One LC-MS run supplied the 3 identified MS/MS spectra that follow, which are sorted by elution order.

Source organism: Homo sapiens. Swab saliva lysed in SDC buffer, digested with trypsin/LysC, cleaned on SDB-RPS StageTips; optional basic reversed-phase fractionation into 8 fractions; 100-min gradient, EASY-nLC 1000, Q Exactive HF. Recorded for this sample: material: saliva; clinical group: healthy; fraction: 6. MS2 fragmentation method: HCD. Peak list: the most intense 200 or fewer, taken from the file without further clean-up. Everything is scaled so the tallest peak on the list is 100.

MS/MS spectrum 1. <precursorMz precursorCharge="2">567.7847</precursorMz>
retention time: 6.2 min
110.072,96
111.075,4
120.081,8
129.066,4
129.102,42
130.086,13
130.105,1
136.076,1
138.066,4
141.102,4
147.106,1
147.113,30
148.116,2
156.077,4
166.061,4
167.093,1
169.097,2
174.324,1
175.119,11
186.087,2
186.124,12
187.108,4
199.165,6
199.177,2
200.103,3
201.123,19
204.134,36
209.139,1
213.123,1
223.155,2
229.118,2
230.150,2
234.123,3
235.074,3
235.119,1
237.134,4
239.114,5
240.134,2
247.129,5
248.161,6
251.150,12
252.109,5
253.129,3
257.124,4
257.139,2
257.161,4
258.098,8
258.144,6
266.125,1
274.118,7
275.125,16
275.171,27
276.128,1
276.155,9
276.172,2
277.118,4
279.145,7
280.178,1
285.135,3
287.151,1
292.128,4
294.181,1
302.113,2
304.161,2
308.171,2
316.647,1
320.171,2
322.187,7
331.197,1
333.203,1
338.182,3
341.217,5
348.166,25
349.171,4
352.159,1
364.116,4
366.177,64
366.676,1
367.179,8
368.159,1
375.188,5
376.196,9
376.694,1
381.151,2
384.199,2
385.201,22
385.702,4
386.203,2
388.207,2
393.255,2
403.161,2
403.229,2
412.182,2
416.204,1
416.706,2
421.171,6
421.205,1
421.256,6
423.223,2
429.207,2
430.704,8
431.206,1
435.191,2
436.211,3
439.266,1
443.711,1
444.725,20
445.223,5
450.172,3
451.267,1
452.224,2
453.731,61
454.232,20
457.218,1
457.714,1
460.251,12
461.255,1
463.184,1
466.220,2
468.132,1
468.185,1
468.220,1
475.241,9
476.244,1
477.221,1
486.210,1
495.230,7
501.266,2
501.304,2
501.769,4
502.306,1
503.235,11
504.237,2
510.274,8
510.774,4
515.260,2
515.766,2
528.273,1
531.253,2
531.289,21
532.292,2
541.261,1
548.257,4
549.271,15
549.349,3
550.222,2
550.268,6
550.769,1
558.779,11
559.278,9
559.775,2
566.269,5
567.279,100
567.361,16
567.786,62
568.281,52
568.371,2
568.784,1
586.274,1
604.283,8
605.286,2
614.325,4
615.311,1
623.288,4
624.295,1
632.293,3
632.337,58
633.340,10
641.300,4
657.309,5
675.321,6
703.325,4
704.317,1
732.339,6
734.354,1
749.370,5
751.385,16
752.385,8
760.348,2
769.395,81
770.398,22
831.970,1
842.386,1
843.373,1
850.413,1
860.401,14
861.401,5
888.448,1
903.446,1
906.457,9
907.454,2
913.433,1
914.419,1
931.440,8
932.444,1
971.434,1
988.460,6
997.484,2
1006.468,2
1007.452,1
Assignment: DIHHTAGQAGK
ID confidence: confident, 99%
Alternatives: nothing close
Molecular formula: C47H75N17O16
What each peak is: y1 147.113 | y2 204.134 | y3 275.171 | y4 403.229 | y5 460.251 | y6 531.289 | y7 632.337 | y8 769.395 | y8++ 385.201 | y9 906.457 | y9++ 453.731 | y10++ 510.274 | b2 229.118 | b3 366.177 | b4 503.235 | b5 604.283 | b6 675.321 | b7 732.339 | b8 860.401 | b8++ 430.704 | b9 931.440 | b9++ 466.220 | b10 988.460 | y1-H2O 129.102 | y1-NH3 130.086 | y2-H2O 186.124 | y2-NH3 187.108 | y3-H2O 257.161 | y3-NH3 258.144 | y7-H2O 614.325 | y7-NH3 615.311 | y8-H2O 751.385 | y8-H2O++ 376.196 | y9-H2O 888.448 | y9-H2O++ 444.725 | y10-H2O++ 501.266 | b3-H2O 348.166 | b5-H2O 586.274 | b6-H2O 657.309 | b8-H2O 842.386 | b8-NH3 843.373 | b9-H2O 913.433 | b9-NH3 914.419 | b9-H2O++ 457.218 | b9-NH3++ 457.714 | b10-NH3 971.434 | a2 201.123 | a3 338.182 | a4 475.241 | a9 903.446 | precursor-H2O++ 558.779 | precursor++ 567.786 | internal AG 129.066 | internal GQ 186.087 | internal QA 200.103 | internal IH-CO 223.155 | internal HT 239.114 | internal HH-CO 247.129 | internal IH 251.150 | internal AGQ 257.124 | internal HH 275.125 | internal IHH 388.207 | immonium H 110.072 | immonium H 13C 111.075 | y1-H2O 13C 130.105 | y1 13C 148.116 | internal HH 13C 276.128 | y3 13C 276.172 | b3-H2O 13C 349.171 | b3 13C 367.179 | y8-H2O++ 13C 376.694 | y8++ 13C 385.702 | y8++ 13C2 386.203 | b8++ 13C 431.206 | y9-H2O++ 13C 445.223 | y9++ 13C 454.232 | y5 13C 461.255 | a4 13C 476.244 | b4 13C 504.237 | y10++ 13C 510.774 | y6 13C 532.292 | precursor-H2O++ 13C 559.278 | precursor-H2O++ 13C2 559.775 | b5 13C 605.286 | y7 13C 633.340 | y8-H2O 13C 752.385 | y8 13C 770.398 | b8 13C 861.401 | y9 13C 907.454 | b9 13C 932.444

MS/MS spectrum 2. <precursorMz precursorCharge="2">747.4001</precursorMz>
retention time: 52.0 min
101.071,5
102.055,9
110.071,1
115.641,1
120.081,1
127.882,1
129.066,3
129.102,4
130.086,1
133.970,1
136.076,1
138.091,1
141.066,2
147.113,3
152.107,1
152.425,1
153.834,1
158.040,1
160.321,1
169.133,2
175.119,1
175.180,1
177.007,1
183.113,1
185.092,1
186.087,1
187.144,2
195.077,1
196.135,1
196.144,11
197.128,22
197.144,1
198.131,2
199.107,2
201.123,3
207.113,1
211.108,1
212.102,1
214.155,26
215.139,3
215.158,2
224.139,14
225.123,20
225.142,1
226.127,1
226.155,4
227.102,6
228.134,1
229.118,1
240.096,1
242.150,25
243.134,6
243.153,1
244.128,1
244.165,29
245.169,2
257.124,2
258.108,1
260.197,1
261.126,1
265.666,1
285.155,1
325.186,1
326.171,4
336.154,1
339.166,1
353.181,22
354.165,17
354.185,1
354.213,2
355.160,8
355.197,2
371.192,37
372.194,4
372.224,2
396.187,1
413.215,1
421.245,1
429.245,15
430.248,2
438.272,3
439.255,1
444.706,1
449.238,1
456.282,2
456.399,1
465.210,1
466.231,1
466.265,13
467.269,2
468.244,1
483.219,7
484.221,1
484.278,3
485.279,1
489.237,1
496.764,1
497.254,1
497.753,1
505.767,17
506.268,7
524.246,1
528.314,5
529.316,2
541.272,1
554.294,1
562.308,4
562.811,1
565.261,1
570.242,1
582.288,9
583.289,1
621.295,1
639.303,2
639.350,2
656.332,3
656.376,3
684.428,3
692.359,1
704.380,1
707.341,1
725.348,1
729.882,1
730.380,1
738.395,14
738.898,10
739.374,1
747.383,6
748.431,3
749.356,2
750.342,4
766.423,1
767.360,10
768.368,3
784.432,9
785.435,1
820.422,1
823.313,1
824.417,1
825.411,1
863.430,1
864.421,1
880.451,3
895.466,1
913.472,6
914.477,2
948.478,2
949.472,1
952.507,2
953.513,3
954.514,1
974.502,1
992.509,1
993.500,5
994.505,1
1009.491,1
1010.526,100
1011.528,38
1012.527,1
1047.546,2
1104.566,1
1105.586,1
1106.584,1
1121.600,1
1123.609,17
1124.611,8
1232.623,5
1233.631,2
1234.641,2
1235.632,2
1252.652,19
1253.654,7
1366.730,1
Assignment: QLELPEQQVGQPK
ID confidence: confident, 99%
Alternatives: nothing close
Molecular formula: C65H108N18O22
What each peak is: y1 147.113 | y2 244.165 | y3 372.224 | y4 429.245 | y5 528.314 | y6 656.376 | y7 784.432 | y8 913.472 | y9 1010.526 | y9++ 505.767 | y10 1123.609 | y10++ 562.308 | y11 1252.652 | b2 242.150 | b3 371.192 | b4 484.278 | y1-H2O 129.102 | y1-NH3 130.086 | y2-H2O 226.155 | y3-H2O 354.213 | y3-NH3 355.197 | y6-NH3 639.350 | y8-H2O 895.466 | y9-H2O 992.509 | y9-NH3 993.500 | y9-H2O++ 496.764 | y9-NH3++ 497.254 | y10-NH3 1106.584 | y11-NH3 1235.632 | b2-H2O 224.139 | b2-NH3 225.123 | b3-H2O 353.181 | b3-NH3 354.165 | b4-H2O 466.265 | b6-H2O 692.359 | b7-H2O 820.422 | b8-H2O 948.478 | b9-H2O 1047.546 | b10-H2O 1104.566 | b11-H2O 1232.623 | a1 101.071 | a2 214.155 | a4 456.282 | precursor-H2O++ 738.395 | internal GQ 186.087 | internal PE-CO 199.107 | internal LE-CO 215.139 | internal PE 227.102 | internal QV 228.134 | internal EQ-H2O 240.096 | internal LE 243.134 | internal QQ 257.124 | internal EQ 258.108 | internal QVG 285.155 | internal PEQ 355.160 | internal QQVG 413.215 | internal LPEQ 468.244 | internal PEQQ 483.219 | internal PEQQV 582.288 | immonium E 102.055 | a2 13C 215.158 | b2-H2O 13C 225.142 | b2-NH3 13C 226.127 | b2 13C 243.153 | y2 13C 245.169 | b3-H2O 13C 354.185 | b3 13C 372.194 | y4 13C 430.248 | b4-H2O 13C 467.269 | internal PEQQ 13C 484.221 | b4 13C 485.279 | y9-NH3++ 13C 497.753 | y9++ 13C 506.268 | y5 13C 529.316 | y10++ 13C 562.811 | internal PEQQV 13C 583.289 | precursor-H2O++ 13C 738.898 | y7 13C 785.435 | y8 13C 914.477 | y9-NH3 13C 994.505 | y9 13C 1011.528 | y9 13C2 1012.527 | y10 13C 1124.611 | b11-H2O 13C 1233.631 | b11-H2O 13C2 1234.641 | y11 13C 1253.654

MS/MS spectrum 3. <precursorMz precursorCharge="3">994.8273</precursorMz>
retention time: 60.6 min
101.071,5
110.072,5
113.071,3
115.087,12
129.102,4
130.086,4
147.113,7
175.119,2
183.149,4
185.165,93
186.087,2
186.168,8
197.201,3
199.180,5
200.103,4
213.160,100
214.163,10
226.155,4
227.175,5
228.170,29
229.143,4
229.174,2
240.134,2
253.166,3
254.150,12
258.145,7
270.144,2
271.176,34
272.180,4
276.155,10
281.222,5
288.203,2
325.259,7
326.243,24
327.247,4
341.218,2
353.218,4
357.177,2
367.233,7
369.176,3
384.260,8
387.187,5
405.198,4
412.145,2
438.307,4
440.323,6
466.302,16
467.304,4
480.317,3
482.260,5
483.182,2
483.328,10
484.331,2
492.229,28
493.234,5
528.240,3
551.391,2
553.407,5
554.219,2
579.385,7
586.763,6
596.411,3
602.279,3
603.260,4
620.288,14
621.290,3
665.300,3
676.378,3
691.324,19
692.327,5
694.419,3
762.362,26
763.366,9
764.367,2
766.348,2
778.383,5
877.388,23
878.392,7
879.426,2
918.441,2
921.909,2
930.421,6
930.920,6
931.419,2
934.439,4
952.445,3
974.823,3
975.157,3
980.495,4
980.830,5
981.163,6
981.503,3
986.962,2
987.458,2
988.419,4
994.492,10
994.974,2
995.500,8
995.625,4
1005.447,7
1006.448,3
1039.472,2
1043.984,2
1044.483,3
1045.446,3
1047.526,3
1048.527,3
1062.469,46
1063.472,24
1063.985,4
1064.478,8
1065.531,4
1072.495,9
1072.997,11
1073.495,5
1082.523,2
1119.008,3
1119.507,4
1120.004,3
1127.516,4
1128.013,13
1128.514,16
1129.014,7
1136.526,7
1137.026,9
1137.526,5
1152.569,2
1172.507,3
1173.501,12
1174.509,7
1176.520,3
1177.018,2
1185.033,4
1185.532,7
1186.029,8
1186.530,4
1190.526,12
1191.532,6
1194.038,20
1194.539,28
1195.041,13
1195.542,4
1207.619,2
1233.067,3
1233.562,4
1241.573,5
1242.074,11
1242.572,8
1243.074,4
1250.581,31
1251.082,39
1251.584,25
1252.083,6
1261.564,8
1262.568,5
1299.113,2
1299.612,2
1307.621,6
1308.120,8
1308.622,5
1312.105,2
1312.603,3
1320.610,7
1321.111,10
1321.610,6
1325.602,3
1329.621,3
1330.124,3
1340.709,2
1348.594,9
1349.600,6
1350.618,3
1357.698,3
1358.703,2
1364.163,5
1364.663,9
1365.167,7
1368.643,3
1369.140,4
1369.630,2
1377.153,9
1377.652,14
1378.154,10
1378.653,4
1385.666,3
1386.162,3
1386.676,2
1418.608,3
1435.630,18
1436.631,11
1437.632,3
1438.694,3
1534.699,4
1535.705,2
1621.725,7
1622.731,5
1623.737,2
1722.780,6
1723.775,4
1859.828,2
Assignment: VILR(cit)LDQGNLHTSVSSAQGQDAAQSEEK
ID confidence: confident, 99%
Alternatives: nothing close
Molecular formula: C123H204N38O48
What each peak is: y1 147.113 | y2 276.155 | y3 405.198 | y4 492.229 | y5 620.288 | y6 691.324 | y7 762.362 | y8 877.388 | y9 1005.447 | y10 1062.469 | y11 1190.526 | y12 1261.564 | y13 1348.594 | y14 1435.630 | y15 1534.699 | y16 1621.725 | y17 1722.780 | y18 1859.828 | y18++ 930.421 | y19++ 986.962 | y20++ 1043.984 | y21++ 1072.495 | y22++ 1136.526 | y23++ 1194.038 | y24++ 1250.581 | y26++ 1385.666 | b2 213.160 | b3 326.243 | b4 483.328 | b5 596.411 | y1-H2O 129.102 | y1-NH3 130.086 | y2-H2O 258.145 | y3-H2O 387.187 | y5-H2O 602.279 | y5-NH3 603.260 | y9-NH3 988.419 | y10-NH3 1045.446 | y11-H2O 1172.507 | y11-NH3 1173.501 | y11-H2O++ 586.763 | y14-NH3 1418.608 | y18-NH3++ 921.909 | y22-H2O++ 1127.516 | y22-NH3++ 1128.013 | y23-H2O++ 1185.033 | y23-NH3++ 1185.532 | y24-H2O++ 1241.573 | y24-NH3++ 1242.074 | y25-NH3++ 1320.610 | y26-NH3++ 1377.153 | b4-NH3 466.302 | b5-NH3 579.385 | b6-NH3 694.419 | a2 185.165 | internal QG 186.087 | internal IL-CO 199.180 | internal AQ 200.103 | internal IL 227.175 | internal LR(cit) 271.176 | internal LDQ 357.177 | internal ILR(cit) 384.260 | immonium Q 101.071 | immonium H 110.072 | a2 13C 186.168 | b2 13C 214.163 | internal LR(cit) 13C 272.180 | b3 13C 327.247 | b4-NH3 13C 467.304 | b4 13C 484.331 | y4 13C 493.234 | y5 13C 621.290 | y6 13C 692.327 | y7 13C 763.366 | y7 13C2 764.367 | y8 13C 878.392 | y18++ 13C 930.920 | y18++ 13C2 931.419 | y19++ 13C 987.458 | y9 13C 1006.448 | y20++ 13C 1044.483 | y10 13C 1063.472 | y10 13C2 1064.478 | y21++ 13C 1072.997 | y21++ 13C2 1073.495 | y22-NH3++ 13C 1128.514 | y22-NH3++ 13C2 1129.014 | y22++ 13C 1137.026 | y22++ 13C2 1137.526 | y11-NH3 13C 1174.509 | y23-NH3++ 13C 1186.029 | y23-NH3++ 13C2 1186.530 | y11 13C 1191.532 | y23++ 13C 1194.539 | y23++ 13C2 1195.041 | y23++ 13C3 1195.542 | y24-NH3++ 13C 1242.572 | y24-NH3++ 13C2 1243.074 | y24++ 13C 1251.082 | y24++ 13C2 1251.584 | y24++ 13C3 1252.083 | y12 13C 1262.568 | y25-NH3++ 13C 1321.111 | y25-NH3++ 13C2 1321.610 | y13 13C 1349.600 | y26-NH3++ 13C 1377.652 | y26-NH3++ 13C2 1378.154 | y26-NH3++ 13C3 1378.653 | y26++ 13C 1386.162 | y26++ 13C2 1386.676 | y14 13C 1436.631 | y14 13C2 1437.632 | y15 13C 1535.705 | y16 13C 1622.731 | y16 13C2 1623.737 | y17 13C 1723.775